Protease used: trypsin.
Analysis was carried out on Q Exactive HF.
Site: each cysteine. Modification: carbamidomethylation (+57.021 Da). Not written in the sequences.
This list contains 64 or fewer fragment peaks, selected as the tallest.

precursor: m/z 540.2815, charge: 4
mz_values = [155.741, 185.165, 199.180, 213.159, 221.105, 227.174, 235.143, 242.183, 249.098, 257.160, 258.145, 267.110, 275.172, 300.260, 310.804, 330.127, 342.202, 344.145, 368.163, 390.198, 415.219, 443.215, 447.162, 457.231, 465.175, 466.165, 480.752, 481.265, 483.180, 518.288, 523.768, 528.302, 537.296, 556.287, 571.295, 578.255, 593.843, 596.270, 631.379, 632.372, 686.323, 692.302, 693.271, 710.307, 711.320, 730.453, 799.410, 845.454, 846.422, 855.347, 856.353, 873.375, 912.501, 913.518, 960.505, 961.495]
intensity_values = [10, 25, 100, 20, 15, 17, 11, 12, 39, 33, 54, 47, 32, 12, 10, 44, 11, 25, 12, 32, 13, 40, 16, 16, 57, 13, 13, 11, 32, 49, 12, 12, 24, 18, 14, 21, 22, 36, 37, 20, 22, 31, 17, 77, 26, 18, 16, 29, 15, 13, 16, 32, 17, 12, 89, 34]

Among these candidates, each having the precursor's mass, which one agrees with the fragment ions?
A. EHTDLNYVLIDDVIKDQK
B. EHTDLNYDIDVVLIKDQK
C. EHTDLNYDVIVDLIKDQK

Selected: A, EHTDLNYVLIDDVIKDQK. Matched fragment ions of the b and y series: 15 for A, 10 for B and 10 for C.

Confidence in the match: 99%
Fragment assignments: 185.165 VL-CO internal; 199.180 LI-CO internal; 213.159 VL internal; 227.174 LI internal; 249.098 b2-H2O; 257.160 y2-H2O; 258.145 y2-NH3; 267.110 b2; 275.172 y2; 342.202 LID internal; 344.145 IDD internal; 368.163 b3; 390.198 y3; 443.215 IDDV internal; 457.231 LIDD internal; 465.175 b4-H2O; 480.752 y8^2+; 483.180 b4; 518.288 y4; 537.296 y9^2+; 578.255 b5-H2O; 593.843 y10^2+; 596.270 b5; 631.379 y5; 692.302 b6-H2O; 693.271 b6-NH3; 710.307 b6; 730.453 y6; 855.347 b7-H2O; 856.353 b7-NH3; 873.375 b7; 960.505 y8